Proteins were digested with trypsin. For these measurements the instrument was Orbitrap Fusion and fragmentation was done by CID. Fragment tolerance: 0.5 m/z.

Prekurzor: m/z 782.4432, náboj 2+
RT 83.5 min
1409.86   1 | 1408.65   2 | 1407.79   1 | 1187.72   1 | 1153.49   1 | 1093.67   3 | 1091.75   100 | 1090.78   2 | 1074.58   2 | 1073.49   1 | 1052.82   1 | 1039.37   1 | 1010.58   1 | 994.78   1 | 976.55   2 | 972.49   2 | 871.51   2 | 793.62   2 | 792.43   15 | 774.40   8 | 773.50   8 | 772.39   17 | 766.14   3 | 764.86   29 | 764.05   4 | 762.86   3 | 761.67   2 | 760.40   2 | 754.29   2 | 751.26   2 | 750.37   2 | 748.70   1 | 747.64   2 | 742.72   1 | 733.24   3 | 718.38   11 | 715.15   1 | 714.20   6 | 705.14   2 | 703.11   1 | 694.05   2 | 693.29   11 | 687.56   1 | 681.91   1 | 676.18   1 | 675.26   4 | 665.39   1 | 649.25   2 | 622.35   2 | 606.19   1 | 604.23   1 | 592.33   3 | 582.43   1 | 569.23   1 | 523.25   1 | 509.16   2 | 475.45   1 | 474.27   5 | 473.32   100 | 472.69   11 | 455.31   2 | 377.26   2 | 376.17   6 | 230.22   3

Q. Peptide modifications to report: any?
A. Yes, the peptide bears a TMT 6/10/11-plex tag on the N-terminus and a TMT 6/10/11-plex tag on K10.

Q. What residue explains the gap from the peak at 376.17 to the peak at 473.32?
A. A difference of 97.15 is observed; it matches proline (P), residue mass 97.05.

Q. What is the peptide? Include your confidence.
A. [TMT6plex]-FNTTVPSDPK[TMT6plex]
Chance of being right: 0.99

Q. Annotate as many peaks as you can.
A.
y1: 376.17
y2: 473.32
b3: 592.33
b4: 693.29
y5: 772.39
b5: 792.43
b5 13C: 793.62
b8: 1091.75

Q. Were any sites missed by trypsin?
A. None were missed.